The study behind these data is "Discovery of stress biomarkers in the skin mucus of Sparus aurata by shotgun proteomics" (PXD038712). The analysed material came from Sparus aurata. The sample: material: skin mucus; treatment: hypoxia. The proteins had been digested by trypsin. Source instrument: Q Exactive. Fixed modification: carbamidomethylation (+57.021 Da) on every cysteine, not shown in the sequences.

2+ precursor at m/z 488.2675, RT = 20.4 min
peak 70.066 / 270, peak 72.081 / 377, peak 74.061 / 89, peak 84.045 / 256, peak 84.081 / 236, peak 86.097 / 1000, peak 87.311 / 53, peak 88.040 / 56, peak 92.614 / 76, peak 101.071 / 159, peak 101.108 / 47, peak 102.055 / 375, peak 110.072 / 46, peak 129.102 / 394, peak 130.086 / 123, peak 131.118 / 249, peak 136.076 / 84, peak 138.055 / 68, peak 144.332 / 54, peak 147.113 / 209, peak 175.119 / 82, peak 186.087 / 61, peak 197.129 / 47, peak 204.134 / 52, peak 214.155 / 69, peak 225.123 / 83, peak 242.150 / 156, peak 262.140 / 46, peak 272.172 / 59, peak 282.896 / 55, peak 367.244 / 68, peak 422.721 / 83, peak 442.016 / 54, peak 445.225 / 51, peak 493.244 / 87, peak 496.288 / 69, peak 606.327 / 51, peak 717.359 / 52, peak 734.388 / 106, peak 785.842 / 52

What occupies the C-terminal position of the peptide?
The residue is lysine (K).

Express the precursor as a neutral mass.
Computed: 974.520 Da. Method: (m/z − 1.00728) × 2.

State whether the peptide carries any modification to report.
Yes. Modification entry: oxidation on M5.

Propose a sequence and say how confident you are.
LQQIM[+15.9949]QAK - firm, 99%

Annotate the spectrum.
Imm-Q-NH3 (84.05), Imm-K-NH3 (84.08), Imm-L/I (86.10), Imm-Q (101.07), Imm-K (101.11), y1-H2O (129.10), y1-NH3 (130.09), y1 (147.11), a2 (214.16), b2-NH3 (225.12), b2 (242.15), y4 (493.24), y5 (606.33), y6-NH3 (717.36), y6 (734.39)

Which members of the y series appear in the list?
y1, y4, y5 and y6.

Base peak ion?
You are looking at Imm-L/I at m/z 86.097, which corresponds to the immonium ion of leucine or isoleucine.

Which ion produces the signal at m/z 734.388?
The ion y6 accounts for m/z 734.388: the last 6 residues (QIMQAK), charge 1+.

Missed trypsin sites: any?
It has none.